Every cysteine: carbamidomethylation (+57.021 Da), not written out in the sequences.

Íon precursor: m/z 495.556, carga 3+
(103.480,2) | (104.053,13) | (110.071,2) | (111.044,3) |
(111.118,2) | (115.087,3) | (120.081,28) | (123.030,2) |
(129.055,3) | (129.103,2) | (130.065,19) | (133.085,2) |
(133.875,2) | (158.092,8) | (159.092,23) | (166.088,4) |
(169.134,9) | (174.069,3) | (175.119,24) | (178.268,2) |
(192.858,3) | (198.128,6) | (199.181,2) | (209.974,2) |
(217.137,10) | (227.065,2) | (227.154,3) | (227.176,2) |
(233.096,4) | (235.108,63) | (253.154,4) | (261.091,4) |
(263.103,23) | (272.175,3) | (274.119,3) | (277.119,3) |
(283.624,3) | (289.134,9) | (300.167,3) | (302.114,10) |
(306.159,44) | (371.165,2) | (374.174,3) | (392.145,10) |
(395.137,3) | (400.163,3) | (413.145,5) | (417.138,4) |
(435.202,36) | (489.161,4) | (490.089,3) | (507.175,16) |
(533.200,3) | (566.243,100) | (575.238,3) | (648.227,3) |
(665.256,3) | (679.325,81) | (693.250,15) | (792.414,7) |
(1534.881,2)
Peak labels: 175.12 y1 +R, 306.16 y2 +M, 435.20 y3 +E, 566.24 y4 +M, 283.62 y4++, 679.33 y5 +L, 792.41 y6 +L, 263.10 b2 +DF, 392.15 b3 +E, 507.18 b4 +D, 693.25 b5 +W, 158.09 y1-NH3, 289.13 y2-NH3, 489.16 b4-H2O, 235.11 a2, 665.26 a5, 199.18 LL-CO internal, 227.18 LL internal, 233.10 ME-CO internal, 261.09 ME internal, 274.12 DW-CO internal, 277.12 FE internal, 302.11 DW internal, 374.17 LME internal, 104.05 imm. M, 120.08 imm. F, 159.09 imm. W
Top hit: DFEDWLLMEMR
Assignment confidence: very strong, 99%
Elemental formula: C66H97N15O20S2
Theoretical neutral mass: 1483.6476 Da
Share of listed intensity explained: 81%
Measured neutral mass: 1483.646 Da

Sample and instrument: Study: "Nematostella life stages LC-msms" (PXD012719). Sample origin: Nematostella vectensis. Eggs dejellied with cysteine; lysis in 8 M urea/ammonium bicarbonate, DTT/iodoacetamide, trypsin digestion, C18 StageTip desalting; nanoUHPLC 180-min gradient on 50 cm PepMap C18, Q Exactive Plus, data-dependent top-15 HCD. Proteins were digested with trypsin. Fragments with a clear isotope pattern were recalculated as singly charged ions.